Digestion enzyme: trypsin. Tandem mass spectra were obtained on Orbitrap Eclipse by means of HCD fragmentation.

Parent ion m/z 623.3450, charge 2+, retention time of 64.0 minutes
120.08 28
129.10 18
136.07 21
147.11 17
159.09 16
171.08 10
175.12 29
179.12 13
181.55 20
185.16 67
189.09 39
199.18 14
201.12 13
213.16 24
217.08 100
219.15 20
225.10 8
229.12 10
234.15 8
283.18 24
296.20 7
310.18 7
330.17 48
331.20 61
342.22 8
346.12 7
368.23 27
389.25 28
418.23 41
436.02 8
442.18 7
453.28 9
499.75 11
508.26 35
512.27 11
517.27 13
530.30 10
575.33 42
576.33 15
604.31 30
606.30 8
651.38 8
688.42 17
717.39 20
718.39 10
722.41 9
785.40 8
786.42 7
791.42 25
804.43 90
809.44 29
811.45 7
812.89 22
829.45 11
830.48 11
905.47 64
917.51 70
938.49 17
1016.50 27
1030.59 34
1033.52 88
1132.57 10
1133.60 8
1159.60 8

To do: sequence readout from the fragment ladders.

The precursor at m/z 623.3450 with charge 2+ has a neutral mass of 1244.675 Da.

y-ion ladder, read starting at the C-terminus, from H2O plus a proton (19.018):
y1 175.12: +156.10 = R
y3 389.25: +214.13 = a gap that could be L/I + T
y4 575.33: +186.08 = W
y5 688.42: +113.09 = L/I
y6 791.42: +103.00 = C
y7 905.47: +114.05 = N
y8 1033.52: +128.05 = Q
MH+ minus the last y ion: 212.16 = a gap that could be L/I + V

From these steps alone: <gap 212.16>QNCLW<gap 214.13>R. Each L may be isoleucine.

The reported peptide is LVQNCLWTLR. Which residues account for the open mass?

LV accounts for the 212.16 gap (calc. 212.152).
TL accounts for the 214.13 gap (calc. 214.132).
Whole peptide: calculated 1244.670 Da, measured 1244.675.

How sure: near certain, 99%
Labelled peaks: 1033.52 is y8, 185.16 is a2, 905.47 is y7, 575.33 is y4, 508.26 is y8-H2O++, 175.12 is y1, 389.25 is y3, 1016.50 is y8-NH3, 791.42 is y6, 213.16 is b2, 688.42 is y5, 159.09 is immonium W, 517.27 is y8++, 346.12 is QNC internal